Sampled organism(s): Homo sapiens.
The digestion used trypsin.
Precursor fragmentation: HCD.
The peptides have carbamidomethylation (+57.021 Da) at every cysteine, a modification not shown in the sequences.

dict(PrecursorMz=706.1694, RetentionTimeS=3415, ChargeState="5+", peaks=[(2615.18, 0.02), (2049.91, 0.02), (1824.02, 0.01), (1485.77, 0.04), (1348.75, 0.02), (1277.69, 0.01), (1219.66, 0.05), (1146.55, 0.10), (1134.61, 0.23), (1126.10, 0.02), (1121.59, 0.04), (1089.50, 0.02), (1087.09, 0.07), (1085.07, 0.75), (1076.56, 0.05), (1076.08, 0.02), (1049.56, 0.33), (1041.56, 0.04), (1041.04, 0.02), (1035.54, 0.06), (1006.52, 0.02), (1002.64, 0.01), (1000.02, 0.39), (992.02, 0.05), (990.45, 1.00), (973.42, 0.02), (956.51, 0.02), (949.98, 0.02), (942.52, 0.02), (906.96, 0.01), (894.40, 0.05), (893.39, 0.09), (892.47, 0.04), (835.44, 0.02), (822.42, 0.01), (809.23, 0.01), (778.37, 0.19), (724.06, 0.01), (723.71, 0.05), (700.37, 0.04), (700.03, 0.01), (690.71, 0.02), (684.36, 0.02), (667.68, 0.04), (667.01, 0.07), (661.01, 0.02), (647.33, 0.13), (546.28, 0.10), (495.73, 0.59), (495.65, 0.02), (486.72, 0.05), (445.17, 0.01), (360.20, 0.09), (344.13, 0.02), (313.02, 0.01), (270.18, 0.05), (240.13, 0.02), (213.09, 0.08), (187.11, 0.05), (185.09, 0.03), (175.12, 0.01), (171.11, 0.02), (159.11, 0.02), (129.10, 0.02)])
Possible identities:
1. VSALEVEWHLLAHPSITDVAVIGVPDMTWGQR [0.99]
Mods: none; Calculated monoisotopic mass: 3525.8079 Da; Bond coverage: 19 of 31; Protein match: Malonate--CoA ligase ACSF3, mitochondrial (ACSF3, Q4G176); Species: Homo sapiens
Identified fragments:
y(1) +R 175.12
y(3) +GQ 360.20
y(4) +W 546.28
y(5) +T 647.33
y(6) +M 778.37
y(7) +D 893.39
y(8) +P 990.45
y(8)^2 495.73
y(9) +V 1089.50
y(10) +G 1146.55
y(15)^2 822.42
b(2) +VS 187.11
b(11) 1277.69
b(12) +A 1348.75
b(13) +H 1485.77
b(15)^2 +PS 835.44
b(17)^2 +IT 942.52
b(18)^2 +D 1000.02
b(18)^3 667.01
b(19)^2 +V 1049.56
b(19)^3 700.03
b(20)^2 +A 1085.07
b(20)^3 723.71
b(21)^2 +V 1134.61
b(23)^2 +IG 1219.66
y(8)-NH3 973.42
y(8)-H2O^2 486.72
b(3)-H2O 240.13
b(20)-H2O^2 1076.08
a(2) 159.11
int. VA 171.11
int. PS 185.09
int. PD 213.09
int. VAV 270.18
int. PDM 344.13